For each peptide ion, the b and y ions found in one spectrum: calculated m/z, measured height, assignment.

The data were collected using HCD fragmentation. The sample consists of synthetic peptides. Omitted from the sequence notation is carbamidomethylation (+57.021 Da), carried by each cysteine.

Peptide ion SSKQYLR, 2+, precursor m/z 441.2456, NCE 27
175.071	11	b(2)
175.119	21	y(1)
288.203	9	y(2)
303.166	7	b(3)
354.214	67	y(5)^2+
397.730	40	y(6)^2+
431.225	16	b(4)
451.266	43	y(3)
579.325	100	y(4)
707.420	33	y(5)
794.452	4	y(6)

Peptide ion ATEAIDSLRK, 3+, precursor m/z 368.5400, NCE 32
147.113	10	y(1)
173.092	31	b(2)
252.169	11	y(4)^2+
302.135	11	b(3)
303.214	6	y(2)
309.682	8	y(5)^2+
366.224	10	y(6)^2+
401.743	9	y(7)^2+
416.298	8	y(3)
466.264	2	y(8)^2+
503.330	51	y(4)
618.357	100	y(5)
731.441	30	y(6)
802.478	28	y(7)
931.521	1	y(8)

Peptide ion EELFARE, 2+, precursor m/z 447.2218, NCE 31
148.060	2	y(1)
259.092	14	b(2)
261.637	4	y(4)^2+
304.162	12	y(2)
375.199	63	y(3)
522.267	100	y(4)
635.351	55	y(5)
746.383	3	b(6)
764.394	5	y(6)

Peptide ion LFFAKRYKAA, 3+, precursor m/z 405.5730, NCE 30
161.092	9	y(2)
261.160	7	b(2)
289.187	2	y(3)
368.727	7	y(6)^2+
404.245	23	y(7)^2+
452.250	1	y(4)
477.780	100	y(8)^2+
551.314	79	y(9)^2+
608.352	6	y(5)
736.446	13	y(6)
807.484	25	y(7)
954.552	2	y(8)

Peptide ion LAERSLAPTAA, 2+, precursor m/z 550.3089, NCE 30
161.092	19	y(2)
185.128	5	b(2)
262.140	3	y(3)
359.193	31	y(4)
371.216	4	b(7)^2+
419.743	9	b(8)^2+
430.230	5	y(5)
470.272	11	b(4)
505.785	4	b(10)^2+
557.304	3	b(5)
670.388	15	b(6)
741.425	100	b(7)
915.489	4	y(9)
939.526	23	b(9)
986.527	2	y(10)
1010.563	2	b(10)

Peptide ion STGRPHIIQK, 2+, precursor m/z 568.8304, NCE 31
147.113	21	y(1)
189.087	11	b(2)
275.171	29	y(2)
318.664	23	b(6)^2+
375.206	55	b(7)^2+
388.255	28	y(3)
402.210	15	b(4)
431.748	26	b(8)^2+
495.778	36	b(9)^2+
501.340	6	y(4)
636.321	43	b(6)
735.451	11	y(6)
749.405	50	b(7)
862.489	100	b(8)
948.574	6	y(8)
990.548	25	b(9)

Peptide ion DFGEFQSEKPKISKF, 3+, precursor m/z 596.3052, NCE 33
166.086	30	y(1)
263.103	52	b(2)
294.181	26	y(2)
320.124	26	b(3)
381.213	30	y(3)
424.274	4	y(7)^2+
449.167	9	b(4)
494.297	9	y(4)
532.311	17	y(9)^2+
669.874	43	y(11)^2+
719.445	35	y(6)
734.396	13	y(12)^2+
762.906	100	y(13)^2+
847.540	9	y(7)
1063.615	17	y(9)

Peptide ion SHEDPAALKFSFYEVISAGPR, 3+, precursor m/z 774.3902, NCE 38
175.119	20	y(1)
225.098	100	b(2)
272.172	6	y(2)
329.193	8	y(3)
354.141	22	b(3)
400.230	8	y(4)
469.168	44	b(4)
487.262	20	y(5)
566.221	5	b(5)
600.346	20	y(6)
637.258	14	b(6)
699.415	26	y(7)
708.295	27	b(7)
821.379	18	b(8)
828.457	26	y(8)
991.521	42	y(9)
1138.589	17	y(10)
1225.621	38	y(11)
1372.690	27	y(12)
1500.785	10	y(13)

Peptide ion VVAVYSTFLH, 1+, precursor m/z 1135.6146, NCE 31
156.077	100	y(1)
199.144	31	b(2)
269.161	52	y(2)
270.181	42	b(3)
369.250	35	b(4)
416.229	37	y(3)
517.277	33	y(4)
532.313	34	b(5)
604.309	46	y(5)

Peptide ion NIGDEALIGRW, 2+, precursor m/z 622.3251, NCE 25
205.097	4	y(1)
228.134	52	b(2)
285.156	5	b(3)
361.198	3	y(2)
400.183	5	b(4)
418.220	41	y(3)
520.280	5	b(10)^2+
529.225	5	b(5)
531.304	26	y(4)
565.304	8	y(10)^2+
600.262	5	b(6)
644.388	18	y(5)
713.346	6	b(7)
715.425	16	y(6)
826.430	4	b(8)
844.468	11	y(7)
959.495	10	y(8)
1016.516	100	y(9)
1039.553	3	b(10)